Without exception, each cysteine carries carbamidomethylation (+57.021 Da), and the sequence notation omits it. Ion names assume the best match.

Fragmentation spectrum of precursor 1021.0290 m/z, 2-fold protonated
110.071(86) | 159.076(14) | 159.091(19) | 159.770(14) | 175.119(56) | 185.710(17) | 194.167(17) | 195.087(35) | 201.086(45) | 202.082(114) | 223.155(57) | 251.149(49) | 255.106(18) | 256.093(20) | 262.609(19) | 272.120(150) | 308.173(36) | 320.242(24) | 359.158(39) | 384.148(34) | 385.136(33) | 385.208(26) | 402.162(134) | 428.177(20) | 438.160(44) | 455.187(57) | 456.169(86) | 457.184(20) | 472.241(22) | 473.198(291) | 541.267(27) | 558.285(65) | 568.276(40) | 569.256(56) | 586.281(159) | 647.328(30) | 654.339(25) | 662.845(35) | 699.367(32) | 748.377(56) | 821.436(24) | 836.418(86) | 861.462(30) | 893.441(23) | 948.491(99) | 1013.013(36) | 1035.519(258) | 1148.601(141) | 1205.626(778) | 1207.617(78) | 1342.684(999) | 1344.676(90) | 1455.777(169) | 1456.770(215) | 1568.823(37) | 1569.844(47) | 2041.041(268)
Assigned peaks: 175.119 y1 | 647.328 y5 | 748.377 y6 | 861.462 y7 | 948.491 y8 | 1035.519 y9 | 1148.601 y10 | 1205.626 y11 | 1342.684 y12 | 1455.777 y13 | 202.082 b2 | 402.162 b4 | 473.198 b5 | 586.281 b6 | 699.367 b7 | 836.418 b8 | 893.441 b9 | 662.845 y12-H2O++ | 255.106 b3-H2O | 256.093 b3-NH3 | 384.148 b4-H2O | 385.136 b4-NH3 | 455.187 b5-H2O | 456.169 b5-NH3 | 568.276 b6-H2O | 569.256 b6-NH3 | 558.285 a6 | 2041.041 prec | 159.076 internal SA | 195.087 internal HG | 201.086 internal AE | 223.155 internal IH-CO | 251.149 internal IH | 308.173 internal IHG | 359.158 internal SAEA | 385.208 internal AEAI | 110.071 immonium H | 1456.770 y13 13C
Candidate sequences: {"NSAEAIIHGLSSLTACQLR": "99%"}
Modifications: only the fixed ones; Calculated mass: 2040.0422 Da; Precursor error: +0.6 ppm; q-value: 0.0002; Order taken from the database: N1-S2, A3-E4, A15-L18

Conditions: Proteins were subjected to digestion with trypsin. The data come from Orbitrap Fusion Lumos.